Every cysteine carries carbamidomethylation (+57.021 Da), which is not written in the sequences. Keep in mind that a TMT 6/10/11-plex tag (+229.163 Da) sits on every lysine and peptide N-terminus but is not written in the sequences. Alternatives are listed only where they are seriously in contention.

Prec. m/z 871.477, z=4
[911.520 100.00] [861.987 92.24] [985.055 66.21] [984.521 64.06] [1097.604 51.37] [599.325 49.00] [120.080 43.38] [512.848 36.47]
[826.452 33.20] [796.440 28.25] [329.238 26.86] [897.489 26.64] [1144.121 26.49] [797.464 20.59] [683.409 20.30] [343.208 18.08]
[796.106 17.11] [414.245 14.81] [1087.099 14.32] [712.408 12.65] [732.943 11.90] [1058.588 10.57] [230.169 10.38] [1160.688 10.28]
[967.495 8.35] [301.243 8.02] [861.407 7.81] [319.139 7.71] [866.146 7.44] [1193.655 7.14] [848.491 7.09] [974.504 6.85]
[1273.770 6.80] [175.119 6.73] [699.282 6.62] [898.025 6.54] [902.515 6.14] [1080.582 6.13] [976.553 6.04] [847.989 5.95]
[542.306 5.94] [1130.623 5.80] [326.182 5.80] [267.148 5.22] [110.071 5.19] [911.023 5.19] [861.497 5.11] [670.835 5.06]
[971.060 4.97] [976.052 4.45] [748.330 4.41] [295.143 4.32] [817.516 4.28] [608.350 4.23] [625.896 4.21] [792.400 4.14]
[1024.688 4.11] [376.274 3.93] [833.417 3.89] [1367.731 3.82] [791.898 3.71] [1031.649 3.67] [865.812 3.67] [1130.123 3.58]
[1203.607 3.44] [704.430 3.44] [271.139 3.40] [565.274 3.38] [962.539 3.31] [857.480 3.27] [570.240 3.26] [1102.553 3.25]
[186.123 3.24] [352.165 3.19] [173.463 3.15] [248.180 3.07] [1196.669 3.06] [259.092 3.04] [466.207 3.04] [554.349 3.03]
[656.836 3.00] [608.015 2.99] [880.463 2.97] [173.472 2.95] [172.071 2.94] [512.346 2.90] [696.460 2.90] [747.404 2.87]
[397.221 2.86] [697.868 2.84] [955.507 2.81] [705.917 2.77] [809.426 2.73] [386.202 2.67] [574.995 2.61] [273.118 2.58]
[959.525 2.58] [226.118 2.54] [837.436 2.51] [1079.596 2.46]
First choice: VPQIKPEDVEEVFFGNVLSANLGQAPAR
Estimated confidence: almost certain, 99%
Modifications: only the fixed ones | Formula: C152[13C]8H254N38[15N]2O46 | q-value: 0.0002 | Neutral mass: 3481.879 Da | Order not fixed by the main ion series: P2-Q3, I4-K5, P6-E7, P26-A27
Fragment ions: 120.080 (imm F); 172.071 (int GN); 175.119 (y1); 226.118 (int PQ); 230.169 (cleaved tag); 259.092 (int EE); 267.148 (int FF-CO); 271.139 (int GNV); 273.118 (int SAN); 295.143 (int FF); 301.243 (a1); 319.139 (int FGN); 326.182 (y3-NH3); 329.238 (b1); 343.208 (y3); 352.165 (int FFG); 386.202 (int LSAN); 397.221 (y4-NH3); 414.245 (y4); 466.207 (int FFGN); 512.848 (b5(2+)); 542.306 (y5); 554.349 (b3); 570.240 (int PEDVE); 599.325 (y6); 625.896 (b7(2+)); 683.409 (b8(2+)); 696.460 (int PQIK); 699.282 (int PEDVEE); 712.408 (y7); 732.943 (b9(2+)); 797.464 (b10(2+)); 809.426 (y8-NH3); 826.452 (y8); 861.987 (b11(2+)); 880.463 (y9-NH3); 897.489 (y9); 902.515 (b12-H2O(2+)); 911.520 (b12(2+)); 967.495 (y10-NH3); 976.052 (b13-H2O(2+)); 976.553 (b13-H2O(2+) 13C); 984.521 (y10); 985.055 (b13(2+)); 1024.688 (b5); 1058.588 (b14(2+)); 1079.596 (y11-H2O); 1080.582 (y11-NH3); 1087.099 (b15(2+)); 1097.604 (y11); 1144.121 (b16(2+)); 1193.655 (b17(2+)); 1196.669 (y12); 1367.731 (y14)

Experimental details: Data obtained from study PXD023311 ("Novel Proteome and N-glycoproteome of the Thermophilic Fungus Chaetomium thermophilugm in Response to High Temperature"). The sample under study is from Thermochaetoides thermophila. Conditions of this sample: strain: CGMCC 3.17990; material: mycelium; medium: CCM medium; time: 3 days growth; temperature: 30, 50 and 55 °C mixed in one TMT set; fraction: 14. Peptides were generated by digestion with trypsin. Note that the data were acquired on Q Exactive Plus with HCD fragmentation.